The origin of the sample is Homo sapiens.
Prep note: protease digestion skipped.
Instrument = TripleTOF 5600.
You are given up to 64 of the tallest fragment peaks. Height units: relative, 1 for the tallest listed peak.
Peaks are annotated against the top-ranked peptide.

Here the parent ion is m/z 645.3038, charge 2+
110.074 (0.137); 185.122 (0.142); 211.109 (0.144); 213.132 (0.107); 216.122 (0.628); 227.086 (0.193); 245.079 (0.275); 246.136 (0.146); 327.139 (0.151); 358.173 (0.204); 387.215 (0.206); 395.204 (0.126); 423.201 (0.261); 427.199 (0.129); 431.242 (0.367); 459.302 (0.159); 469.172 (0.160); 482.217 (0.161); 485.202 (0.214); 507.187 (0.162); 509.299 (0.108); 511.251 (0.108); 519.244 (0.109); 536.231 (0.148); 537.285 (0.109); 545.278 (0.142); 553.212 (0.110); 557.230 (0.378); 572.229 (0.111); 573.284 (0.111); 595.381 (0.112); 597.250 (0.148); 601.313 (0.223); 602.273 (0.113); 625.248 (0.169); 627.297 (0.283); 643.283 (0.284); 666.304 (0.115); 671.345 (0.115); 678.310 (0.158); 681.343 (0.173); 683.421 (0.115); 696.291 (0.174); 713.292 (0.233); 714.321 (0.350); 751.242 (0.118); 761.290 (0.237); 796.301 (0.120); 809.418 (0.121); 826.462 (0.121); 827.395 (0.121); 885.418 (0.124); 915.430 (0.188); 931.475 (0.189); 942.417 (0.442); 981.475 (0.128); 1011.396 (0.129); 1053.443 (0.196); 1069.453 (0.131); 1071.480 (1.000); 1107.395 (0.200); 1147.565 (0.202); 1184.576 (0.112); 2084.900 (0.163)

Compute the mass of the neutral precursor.
1288.593 Da. Working: subtract the proton mass 1.00728 from the m/z, then multiply by 2.

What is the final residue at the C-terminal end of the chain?
S = serine.

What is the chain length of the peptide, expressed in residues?
A total of 14 residues.

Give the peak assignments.
327.139,b4
358.173,int LDE
485.202,b6
572.229,b7
625.248,b8-H2O
643.283,b8
696.291,b9-H2O
714.321,b9
809.418,b10-H2O
827.395,b10
942.417,b11
1053.443,b12-H2O
1071.480,b12
1184.576,b13

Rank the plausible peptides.
GPGDSASAALDELS (99%)